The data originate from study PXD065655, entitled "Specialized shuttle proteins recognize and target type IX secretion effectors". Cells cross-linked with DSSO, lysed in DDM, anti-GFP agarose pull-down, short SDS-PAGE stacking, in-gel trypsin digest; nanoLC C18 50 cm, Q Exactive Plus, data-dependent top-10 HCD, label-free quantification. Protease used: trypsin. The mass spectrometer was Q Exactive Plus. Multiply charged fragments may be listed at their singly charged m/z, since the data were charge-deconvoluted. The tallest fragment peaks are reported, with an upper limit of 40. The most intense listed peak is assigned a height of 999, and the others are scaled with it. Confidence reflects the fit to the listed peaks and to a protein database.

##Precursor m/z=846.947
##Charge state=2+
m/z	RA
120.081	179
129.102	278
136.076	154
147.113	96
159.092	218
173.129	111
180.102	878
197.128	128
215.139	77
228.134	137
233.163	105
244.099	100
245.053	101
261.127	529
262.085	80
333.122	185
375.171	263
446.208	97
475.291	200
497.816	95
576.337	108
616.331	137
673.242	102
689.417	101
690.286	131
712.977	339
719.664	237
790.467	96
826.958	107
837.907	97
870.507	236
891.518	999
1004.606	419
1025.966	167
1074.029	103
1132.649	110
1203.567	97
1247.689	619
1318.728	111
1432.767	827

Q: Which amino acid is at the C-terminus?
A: Lysine, i.e. K.

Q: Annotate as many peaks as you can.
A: y1 at 147.113, y4 at 475.291, y5 at 576.337, y6 at 689.417, y7 at 790.467, y8 at 891.518, y9 at 1004.606, y10 at 1132.649, y11 at 1247.689, y12 at 1318.728, y13 at 1432.767, b2 at 261.127, b3 at 375.171, b4 at 446.208, y1-H2O at 129.102, b2-CH4SO at 197.128, int IT at 215.139, int M(ox)N at 262.085, int M(ox)NA at 333.122

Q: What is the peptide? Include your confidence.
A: IM(ox)NADQITTLTNTLK (secure)

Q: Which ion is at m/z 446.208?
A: That's b4 at m/z 446.208, in other words the first 4 residues (IMNA), charge 1+.